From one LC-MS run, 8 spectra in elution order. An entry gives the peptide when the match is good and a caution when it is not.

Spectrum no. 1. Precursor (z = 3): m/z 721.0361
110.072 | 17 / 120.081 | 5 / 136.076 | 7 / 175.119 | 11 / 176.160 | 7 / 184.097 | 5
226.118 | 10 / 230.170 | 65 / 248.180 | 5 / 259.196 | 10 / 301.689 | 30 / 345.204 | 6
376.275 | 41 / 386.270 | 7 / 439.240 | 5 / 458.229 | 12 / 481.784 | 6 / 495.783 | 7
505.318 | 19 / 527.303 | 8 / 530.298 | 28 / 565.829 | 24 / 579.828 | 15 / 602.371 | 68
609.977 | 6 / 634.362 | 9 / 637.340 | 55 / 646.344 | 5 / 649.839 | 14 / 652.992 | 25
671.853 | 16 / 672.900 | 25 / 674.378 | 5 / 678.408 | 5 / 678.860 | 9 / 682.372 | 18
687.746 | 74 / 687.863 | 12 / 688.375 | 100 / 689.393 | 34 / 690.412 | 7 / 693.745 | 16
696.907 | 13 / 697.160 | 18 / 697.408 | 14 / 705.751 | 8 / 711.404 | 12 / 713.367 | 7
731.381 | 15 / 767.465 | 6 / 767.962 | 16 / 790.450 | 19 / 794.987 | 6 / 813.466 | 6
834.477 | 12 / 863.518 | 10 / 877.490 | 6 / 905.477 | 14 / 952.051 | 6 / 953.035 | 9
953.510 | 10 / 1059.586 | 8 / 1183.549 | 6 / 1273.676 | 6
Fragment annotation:
688.38: p-H3PO4 3+
602.37: y3
230.17: intact tag
637.34: b10-H3PO4 2+
376.28: y1
301.69: y3 2+
505.32: y2
731.38: b12-H3PO4 2+
579.83: b9-H3PO4 2+
905.48: y6
687.86: b11-H3PO4 2+
1059.59: b8-H3PO4
136.08: immonium Y
386.27: b1
495.78: b7 2+
345.20: y4 2+
1273.68: b10-H3PO4
439.24: b6 2+
Call: (+229.16)-RPYGSSLS(+79.97)VDTSPEK(+229.16), probability 60%; alternatively (+229.16)-RPYGS(+79.97)SLSVDTSPEK(+229.16), probability 35%
Localization is not certain.

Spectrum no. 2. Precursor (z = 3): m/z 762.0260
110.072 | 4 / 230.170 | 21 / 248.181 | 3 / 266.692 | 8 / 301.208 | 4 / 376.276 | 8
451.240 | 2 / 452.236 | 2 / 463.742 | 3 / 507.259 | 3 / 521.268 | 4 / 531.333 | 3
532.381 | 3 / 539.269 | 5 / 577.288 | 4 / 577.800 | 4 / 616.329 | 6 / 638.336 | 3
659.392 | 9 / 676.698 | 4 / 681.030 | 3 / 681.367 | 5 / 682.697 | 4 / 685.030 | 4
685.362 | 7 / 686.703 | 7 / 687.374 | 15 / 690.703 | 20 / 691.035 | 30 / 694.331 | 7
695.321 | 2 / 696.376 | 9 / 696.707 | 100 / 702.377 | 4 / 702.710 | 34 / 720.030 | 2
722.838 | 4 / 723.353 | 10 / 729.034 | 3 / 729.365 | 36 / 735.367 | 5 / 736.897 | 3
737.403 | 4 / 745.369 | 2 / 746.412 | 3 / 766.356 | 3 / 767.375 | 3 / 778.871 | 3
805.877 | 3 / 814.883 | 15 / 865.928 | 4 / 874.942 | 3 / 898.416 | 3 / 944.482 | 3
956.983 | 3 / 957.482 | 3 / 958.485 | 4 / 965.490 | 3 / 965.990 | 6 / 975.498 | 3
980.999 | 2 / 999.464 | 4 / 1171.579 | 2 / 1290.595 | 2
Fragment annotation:
729.37: p-H3PO4 3+
230.17: intact tag
266.69: y2 2+
376.28: y1
616.33: b3
301.21: b1
521.27: b7-H3PO4 2+
532.38: y2
745.37: b4
451.24: b5 2+
Call: (+229.16)-AWEERAS(+79.97)LSS(+79.97)MDRK(+229.16), probability 60%; alternatively (+229.16)-AWEERAS(+79.97)LS(+79.97)SMDRK(+229.16), probability 35%; alternatively (+229.16)-AWEERASLS(+79.97)S(+79.97)MDRK(+229.16), probability 5%
Localization is not certain.

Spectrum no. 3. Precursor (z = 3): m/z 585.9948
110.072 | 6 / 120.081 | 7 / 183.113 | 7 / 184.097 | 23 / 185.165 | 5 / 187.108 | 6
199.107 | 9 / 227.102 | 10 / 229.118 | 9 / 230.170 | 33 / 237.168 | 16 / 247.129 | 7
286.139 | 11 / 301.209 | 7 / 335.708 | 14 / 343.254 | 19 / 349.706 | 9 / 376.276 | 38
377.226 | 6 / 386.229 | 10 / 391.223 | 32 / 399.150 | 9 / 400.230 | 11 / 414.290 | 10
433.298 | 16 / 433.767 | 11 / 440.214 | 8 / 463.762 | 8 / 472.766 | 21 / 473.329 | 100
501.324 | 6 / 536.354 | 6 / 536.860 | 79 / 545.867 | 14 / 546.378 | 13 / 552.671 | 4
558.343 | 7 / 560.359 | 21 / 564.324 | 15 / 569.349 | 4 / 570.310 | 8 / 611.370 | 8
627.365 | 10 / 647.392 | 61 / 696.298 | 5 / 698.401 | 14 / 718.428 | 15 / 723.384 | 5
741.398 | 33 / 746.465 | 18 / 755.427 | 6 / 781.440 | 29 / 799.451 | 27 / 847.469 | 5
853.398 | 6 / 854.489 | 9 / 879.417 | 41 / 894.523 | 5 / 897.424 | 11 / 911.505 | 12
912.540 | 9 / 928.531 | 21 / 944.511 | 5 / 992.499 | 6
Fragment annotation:
473.33: y2
647.39: y4
879.42: b7-H2O
376.28: y1
230.17: intact tag
799.45: b7-H3PO4
560.36: y3
746.47: y5
237.17: y2 2+
698.40: b6-H3PO4
897.42: b7
627.37: b5-H3PO4
414.29: b2
912.54: b8-H3PO4
558.34: b4
301.21: b1
501.32: b3
992.50: b8-H2O
Call: (+229.16)-ALSGS(+79.97)ATLVSSPK(+229.16), probability 99%

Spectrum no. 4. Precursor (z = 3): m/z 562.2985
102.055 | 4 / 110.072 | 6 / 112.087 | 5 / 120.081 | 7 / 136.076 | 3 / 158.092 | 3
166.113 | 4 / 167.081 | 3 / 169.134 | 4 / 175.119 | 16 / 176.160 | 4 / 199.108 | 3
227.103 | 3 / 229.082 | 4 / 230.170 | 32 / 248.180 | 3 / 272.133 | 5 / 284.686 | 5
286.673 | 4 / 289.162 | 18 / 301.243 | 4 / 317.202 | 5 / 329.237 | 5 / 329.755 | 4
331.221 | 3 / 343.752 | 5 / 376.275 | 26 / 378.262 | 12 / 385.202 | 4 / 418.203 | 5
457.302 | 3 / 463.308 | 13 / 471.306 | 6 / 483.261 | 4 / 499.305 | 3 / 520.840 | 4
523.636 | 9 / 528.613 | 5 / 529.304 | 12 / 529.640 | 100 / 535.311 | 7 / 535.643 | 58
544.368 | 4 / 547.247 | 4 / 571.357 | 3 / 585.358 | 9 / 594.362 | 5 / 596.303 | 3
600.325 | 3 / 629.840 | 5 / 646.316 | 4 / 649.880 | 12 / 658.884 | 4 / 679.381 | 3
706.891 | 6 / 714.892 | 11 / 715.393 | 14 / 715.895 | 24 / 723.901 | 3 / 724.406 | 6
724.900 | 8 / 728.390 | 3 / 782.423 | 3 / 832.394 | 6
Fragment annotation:
529.64: p-H3PO4 3+
230.17: intact tag
289.16: y2
175.12: y1
378.26: b3-H3PO4 2+
649.88: b7-H3PO4 2+
585.36: b6-H3PO4 2+
471.31: b4-H3PO4 2+
832.39: y6
343.75: b2 2+
112.09: immonium R-NH3
272.13: y2-NH3
418.20: y3
629.84: y8-H3PO4 2+
329.24: b1
520.84: b5-H3PO4 2+
547.25: y4
102.06: immonium E
301.24: a1
646.32: y5
158.09: y1-NH3
Call: (+229.16)-VK(+229.16)S(+79.97)WVEENR, probability 99%

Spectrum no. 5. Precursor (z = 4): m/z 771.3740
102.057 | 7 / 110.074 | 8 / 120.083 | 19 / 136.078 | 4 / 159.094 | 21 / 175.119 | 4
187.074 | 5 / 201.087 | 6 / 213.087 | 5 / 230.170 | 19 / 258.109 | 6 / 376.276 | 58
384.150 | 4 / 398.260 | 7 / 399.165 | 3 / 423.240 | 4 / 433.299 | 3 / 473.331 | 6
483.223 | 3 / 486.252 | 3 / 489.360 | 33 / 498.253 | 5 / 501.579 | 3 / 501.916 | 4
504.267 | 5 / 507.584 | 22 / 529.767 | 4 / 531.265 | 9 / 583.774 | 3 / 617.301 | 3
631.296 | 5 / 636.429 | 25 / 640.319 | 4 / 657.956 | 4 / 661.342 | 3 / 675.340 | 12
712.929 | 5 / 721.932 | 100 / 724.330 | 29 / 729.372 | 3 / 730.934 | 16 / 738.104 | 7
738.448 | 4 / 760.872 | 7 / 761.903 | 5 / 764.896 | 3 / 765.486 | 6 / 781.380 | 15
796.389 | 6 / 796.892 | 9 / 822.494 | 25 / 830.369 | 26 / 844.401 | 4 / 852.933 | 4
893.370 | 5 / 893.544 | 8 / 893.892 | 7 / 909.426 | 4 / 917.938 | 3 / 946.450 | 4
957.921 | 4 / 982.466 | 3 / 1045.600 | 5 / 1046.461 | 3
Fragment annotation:
376.28: y1
489.36: y2
724.33: b11 2+
830.37: b13 2+
822.49: y5
636.43: y3
159.09: immonium W
230.17: intact tag
120.08: immonium F
781.38: b13-H3PO4 2+
675.34: b11-H3PO4 2+
110.07: immonium H
201.09: int(AE)
258.11: int(GAE)
631.30: b9 2+
504.27: b7-H3PO4 2+
213.09: int(PD)
957.92: b15-H2O 2+
946.45: b16-H3PO4 2+
483.22: b11 3+
917.94: b15-H3PO4 2+
399.17: int(PDW)
Call: (+229.16)-HSQARES(+79.97)GVGEPDWSGAEAGEFLK(+229.16), probability 65%; alternatively (+229.16)-HS(+79.97)QARESGVGEPDWSGAEAGEFLK(+229.16), probability 35%
Localization is not certain.

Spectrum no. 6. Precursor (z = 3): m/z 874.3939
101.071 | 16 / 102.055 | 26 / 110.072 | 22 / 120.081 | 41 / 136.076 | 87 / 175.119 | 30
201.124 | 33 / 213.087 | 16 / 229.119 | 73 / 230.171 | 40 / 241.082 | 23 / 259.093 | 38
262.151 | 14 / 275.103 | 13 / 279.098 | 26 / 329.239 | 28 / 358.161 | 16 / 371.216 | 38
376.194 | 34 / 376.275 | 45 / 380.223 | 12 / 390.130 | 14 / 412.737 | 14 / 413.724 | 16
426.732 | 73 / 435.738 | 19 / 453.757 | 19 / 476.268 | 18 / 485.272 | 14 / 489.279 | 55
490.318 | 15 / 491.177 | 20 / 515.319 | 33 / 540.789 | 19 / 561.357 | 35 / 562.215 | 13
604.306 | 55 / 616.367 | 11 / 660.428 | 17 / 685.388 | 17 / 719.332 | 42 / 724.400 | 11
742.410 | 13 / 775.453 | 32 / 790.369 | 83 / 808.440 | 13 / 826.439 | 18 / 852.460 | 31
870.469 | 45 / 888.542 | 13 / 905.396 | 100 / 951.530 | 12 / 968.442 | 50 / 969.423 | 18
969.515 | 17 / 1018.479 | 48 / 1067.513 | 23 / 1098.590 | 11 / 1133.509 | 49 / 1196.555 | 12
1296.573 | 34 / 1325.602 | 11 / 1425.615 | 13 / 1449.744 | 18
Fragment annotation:
905.40: y8
136.08: immonium Y
790.37: y7
229.12: int(VE)
604.31: y5
489.28: y4
968.44: b6
1133.51: y10
1018.48: y9
870.47: b6-H3PO4
719.33: y6
230.17: intact tag
259.09: int(EE)
1296.57: y11
376.19: y3
515.32: b2
201.12: int(VE-CO)
175.12: y1
329.24: b1
102.06: immonium E
279.10: int(YD)
241.08: int(EE-H2O)
1067.51: b7
685.39: b4-H3PO4
101.07: immonium Q
358.16: int(VEE)
262.15: y2
1425.62: y12
742.41: b5-H3PO4
1196.56: b8
616.37: b3
1325.60: b9
Call: (+229.16)-VWTS(+79.97)GQVEEYDLDADDINSR, probability 95%

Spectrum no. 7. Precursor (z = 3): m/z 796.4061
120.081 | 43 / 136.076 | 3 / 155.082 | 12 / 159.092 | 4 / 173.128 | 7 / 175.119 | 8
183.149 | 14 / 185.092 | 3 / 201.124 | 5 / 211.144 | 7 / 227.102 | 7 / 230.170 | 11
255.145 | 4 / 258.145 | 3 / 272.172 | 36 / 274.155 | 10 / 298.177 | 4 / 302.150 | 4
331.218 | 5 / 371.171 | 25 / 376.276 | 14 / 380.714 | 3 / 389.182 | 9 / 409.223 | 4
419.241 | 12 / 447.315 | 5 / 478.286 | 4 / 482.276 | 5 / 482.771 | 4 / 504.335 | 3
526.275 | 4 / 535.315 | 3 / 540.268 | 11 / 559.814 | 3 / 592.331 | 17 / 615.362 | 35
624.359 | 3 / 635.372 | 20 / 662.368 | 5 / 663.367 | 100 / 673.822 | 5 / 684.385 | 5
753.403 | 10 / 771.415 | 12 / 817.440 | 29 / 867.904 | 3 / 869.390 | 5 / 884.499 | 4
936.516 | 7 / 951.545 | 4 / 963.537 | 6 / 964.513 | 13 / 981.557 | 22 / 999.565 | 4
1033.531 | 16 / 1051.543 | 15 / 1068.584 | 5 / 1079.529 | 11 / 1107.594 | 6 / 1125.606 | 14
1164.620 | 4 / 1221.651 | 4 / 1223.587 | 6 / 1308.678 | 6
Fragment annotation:
663.37: b5
120.08: immonium F
272.17: y2
615.36: y5
817.44: b7
981.56: y9-H3PO4
635.37: a5
592.33: b4
1033.53: b9-H2O
1051.54: b9
183.15: int(PL-CO)
1125.61: y11-H3PO4
964.51: b8
419.24: y3
771.42: y7-H3PO4
155.08: int(PG)
540.27: y9 2+
1079.53: y9
230.17: intact tag
389.18: int(PGFS)
175.12: y1
211.14: int(PL)
173.13: int(SL-CO)
936.52: a8
1308.68: b12
1223.59: y11
869.39: y7
684.39: y6-H3PO4
201.12: int(SL)
1068.58: y10-H3PO4
331.22: b1
255.15: y2-NH3
1221.65: b11
298.18: int(SPL)
884.50: y8-H3PO4
302.15: int(PGF)
478.29: b2
1164.62: b10
258.15: int(SLG)
185.09: int(SP)
Call: (+229.16)-TFGGAPGFSLGSPLSS(+79.97)PVFPR, probability 95%

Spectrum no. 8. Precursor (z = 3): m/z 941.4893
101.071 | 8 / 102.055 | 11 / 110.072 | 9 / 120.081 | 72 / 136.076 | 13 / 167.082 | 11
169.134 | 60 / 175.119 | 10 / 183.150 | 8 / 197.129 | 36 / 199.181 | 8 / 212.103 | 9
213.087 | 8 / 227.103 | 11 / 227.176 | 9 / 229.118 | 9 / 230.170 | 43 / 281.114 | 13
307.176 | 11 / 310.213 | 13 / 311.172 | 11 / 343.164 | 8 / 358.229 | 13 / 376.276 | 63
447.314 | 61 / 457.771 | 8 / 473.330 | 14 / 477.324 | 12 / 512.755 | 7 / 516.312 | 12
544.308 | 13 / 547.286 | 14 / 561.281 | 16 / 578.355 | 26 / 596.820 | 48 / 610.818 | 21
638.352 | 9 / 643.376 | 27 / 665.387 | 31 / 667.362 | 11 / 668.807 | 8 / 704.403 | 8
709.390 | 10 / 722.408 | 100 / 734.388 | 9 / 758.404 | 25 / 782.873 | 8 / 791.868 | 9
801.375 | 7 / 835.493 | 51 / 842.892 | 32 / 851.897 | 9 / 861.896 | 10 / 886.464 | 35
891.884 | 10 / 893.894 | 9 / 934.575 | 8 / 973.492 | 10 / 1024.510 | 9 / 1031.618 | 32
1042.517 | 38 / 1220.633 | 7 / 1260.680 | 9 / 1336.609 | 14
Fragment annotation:
722.41: y5
376.28: y1
447.31: y2
169.13: int(PV-CO)
835.49: y6
230.17: intact tag
1042.52: b7-H3PO4
197.13: int(PV)
886.46: b5
1031.62: y8
665.39: y4
643.38: b3
578.36: y3
758.40: b4
1336.61: b9
310.21: int(PVL)
358.23: b1
544.31: b2
516.31: y8 2+
311.17: int(NPV)
973.49: b6
1260.68: y10
212.10: int(NP)
229.12: int(LD)
227.18: int(LL)
343.16: int(VDQ)
101.07: immonium Q
199.18: int(LL-CO)
704.40: y5-H2O
Call: (+229.16)-QWVDQSS(+79.97)PVLLDNPVLGSMAK(+229.16), probability 95%

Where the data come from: The sample was taken from Mus musculus. Experimental condition: material: liver; extract: phosphopeptides (IMAC enrichment). Protein digestion was performed with trypsin. The mass spectrometer used was Q Exactive Plus, with HCD as the fragmentation method.